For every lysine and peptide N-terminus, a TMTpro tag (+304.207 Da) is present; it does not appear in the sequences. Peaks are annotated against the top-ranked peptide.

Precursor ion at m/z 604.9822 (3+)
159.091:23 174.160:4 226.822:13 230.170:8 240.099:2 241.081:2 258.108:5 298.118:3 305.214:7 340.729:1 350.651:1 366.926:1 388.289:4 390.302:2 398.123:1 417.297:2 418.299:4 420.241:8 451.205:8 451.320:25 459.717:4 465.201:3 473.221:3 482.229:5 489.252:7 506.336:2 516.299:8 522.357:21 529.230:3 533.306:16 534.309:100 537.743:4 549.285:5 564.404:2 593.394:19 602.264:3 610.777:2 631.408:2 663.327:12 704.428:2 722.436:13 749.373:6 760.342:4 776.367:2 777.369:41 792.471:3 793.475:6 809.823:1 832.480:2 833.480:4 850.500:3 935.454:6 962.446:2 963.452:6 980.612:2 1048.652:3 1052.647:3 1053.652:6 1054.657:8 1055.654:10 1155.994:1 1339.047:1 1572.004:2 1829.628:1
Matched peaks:
  451.32 y1
  522.36 y2
  593.39 y3
  722.44 y4
  850.50 y5
  420.24 b1
  549.29 b2
  663.33 b3
  777.37 b4
  963.45 b5
  704.43 y4-H2O
  832.48 y5-H2O
  760.34 b4-NH3
  749.37 a4
  935.45 a5
  159.09 Imm-W
  305.21 whole tag
Peptide matches:
#1 DENNWQEAAK, probability 0.99
PTMs: only the fixed ones
Theoretical neutral mass: 1811.9299 Da
Precursor error: -2.8 ppm
Share of listed intensity explained: 42%
Bond coverage: 9 of 9
Measured neutral mass: 1811.925 Da

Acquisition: Cleaved with trypsin. The measurements were made on Orbitrap Fusion Lumos.